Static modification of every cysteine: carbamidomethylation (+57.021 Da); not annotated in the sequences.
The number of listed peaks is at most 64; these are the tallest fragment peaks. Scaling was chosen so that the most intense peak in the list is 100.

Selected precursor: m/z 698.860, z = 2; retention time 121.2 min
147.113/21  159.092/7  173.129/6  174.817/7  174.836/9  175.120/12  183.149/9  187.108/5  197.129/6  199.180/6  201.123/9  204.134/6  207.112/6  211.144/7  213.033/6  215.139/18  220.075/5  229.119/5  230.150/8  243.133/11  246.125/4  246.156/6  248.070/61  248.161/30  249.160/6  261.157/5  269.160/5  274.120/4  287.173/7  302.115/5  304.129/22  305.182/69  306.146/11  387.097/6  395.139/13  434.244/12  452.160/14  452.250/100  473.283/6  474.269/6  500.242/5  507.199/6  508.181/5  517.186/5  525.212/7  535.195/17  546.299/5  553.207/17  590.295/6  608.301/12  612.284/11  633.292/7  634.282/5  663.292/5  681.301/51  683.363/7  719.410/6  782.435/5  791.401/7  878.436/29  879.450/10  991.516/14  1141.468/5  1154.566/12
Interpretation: ELYLSW[+31.9898]VVEAR
Assignment confidence: strong
PTMs: dioxidation on W6
From protein: NADPH--cytochrome P450 reductase (Por, P00388)
Observed mass: 1395.705 Da
Ions assigned:
147.113/21[?]  159.092/7[imm(W)]  173.129/6[?]  174.817/7[?]  174.836/9[?]  175.120/12[y1]  183.149/9[?]  187.108/5[?]  197.129/6[?]  199.180/6[?]  201.123/9[?]  204.134/6[?]  207.112/6[?]  211.144/7[?]  213.033/6[?]  215.139/18[a2]  220.075/5[?]  229.119/5[?]  230.150/8[?]  243.133/11[b2]  246.125/4[?]  246.156/6[y2]  248.070/61[?]  248.161/30[?]  249.160/6[?]  261.157/5[?]  269.160/5[?]  274.120/4[?]  287.173/7[y5^2]  302.115/5[?]  304.129/22[?]  305.182/69[?]  306.146/11[?]  387.097/6[?]  395.139/13[?]  434.244/12[?]  452.160/14[?]  452.250/100[?]  473.283/6[?]  474.269/6[y4]  500.242/5[?]  507.199/6[?]  508.181/5[?]  517.186/5[?]  525.212/7[?]  535.195/17[?]  546.299/5[?]  553.207/17[?]  590.295/6[?]  608.301/12[?]  612.284/11[?]  633.292/7[?]  634.282/5[?]  663.292/5[?]  681.301/51[?]  683.363/7[?]  719.410/6[?]  782.435/5[?]  791.401/7[y6]  878.436/29[y7]  879.450/10[?]  991.516/14[y8]  1141.468/5[?]  1154.566/12[y9]

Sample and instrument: This sample is of Rattus norvegicus origin. Recorded for this sample: strain: Sprague-Dawley; material: liver; treatment: none (standard diet alone); dose: 0 mg/kg body weight; medium: standard diet; time: 12 weeks. For digestion, trypsin was used. Mass spectrometer Q Exactive, fragmentation HCD.